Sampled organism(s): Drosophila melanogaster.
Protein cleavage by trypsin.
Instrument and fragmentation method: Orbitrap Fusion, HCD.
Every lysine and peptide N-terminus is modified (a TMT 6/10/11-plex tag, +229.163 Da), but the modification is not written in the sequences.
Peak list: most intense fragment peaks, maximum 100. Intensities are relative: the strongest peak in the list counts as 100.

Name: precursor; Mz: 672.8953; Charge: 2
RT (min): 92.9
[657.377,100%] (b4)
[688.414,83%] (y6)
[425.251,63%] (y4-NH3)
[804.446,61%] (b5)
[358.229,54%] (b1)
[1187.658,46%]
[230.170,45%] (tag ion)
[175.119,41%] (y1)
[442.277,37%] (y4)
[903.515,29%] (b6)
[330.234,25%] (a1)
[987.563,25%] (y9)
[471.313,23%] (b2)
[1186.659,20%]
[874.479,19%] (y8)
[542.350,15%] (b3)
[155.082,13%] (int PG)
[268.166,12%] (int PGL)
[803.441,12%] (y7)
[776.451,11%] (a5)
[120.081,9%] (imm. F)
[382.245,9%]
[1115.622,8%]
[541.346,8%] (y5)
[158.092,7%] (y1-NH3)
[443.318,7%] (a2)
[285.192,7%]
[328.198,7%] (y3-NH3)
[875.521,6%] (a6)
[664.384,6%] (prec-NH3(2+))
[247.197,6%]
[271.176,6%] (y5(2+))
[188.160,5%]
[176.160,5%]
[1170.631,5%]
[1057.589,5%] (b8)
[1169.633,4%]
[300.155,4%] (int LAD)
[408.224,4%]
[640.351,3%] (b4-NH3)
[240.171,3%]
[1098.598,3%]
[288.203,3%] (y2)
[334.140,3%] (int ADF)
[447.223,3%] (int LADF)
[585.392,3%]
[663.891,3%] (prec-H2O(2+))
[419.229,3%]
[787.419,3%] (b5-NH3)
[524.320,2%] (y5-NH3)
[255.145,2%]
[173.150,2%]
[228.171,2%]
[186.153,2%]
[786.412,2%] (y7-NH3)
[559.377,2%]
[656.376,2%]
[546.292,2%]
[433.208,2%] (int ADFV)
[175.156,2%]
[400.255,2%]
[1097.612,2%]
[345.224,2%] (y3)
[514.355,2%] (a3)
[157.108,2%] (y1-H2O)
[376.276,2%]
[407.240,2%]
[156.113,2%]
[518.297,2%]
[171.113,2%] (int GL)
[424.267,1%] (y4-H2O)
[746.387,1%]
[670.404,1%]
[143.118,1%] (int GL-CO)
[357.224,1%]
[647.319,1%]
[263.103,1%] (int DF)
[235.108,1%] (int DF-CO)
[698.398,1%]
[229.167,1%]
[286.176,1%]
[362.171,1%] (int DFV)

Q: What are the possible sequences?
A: QLADFVPGLR
Est. probability: 99%
Runners-up: none

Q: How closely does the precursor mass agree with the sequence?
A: Compared with the calculated m/z (672.8955), the error amounts to -0.3 ppm.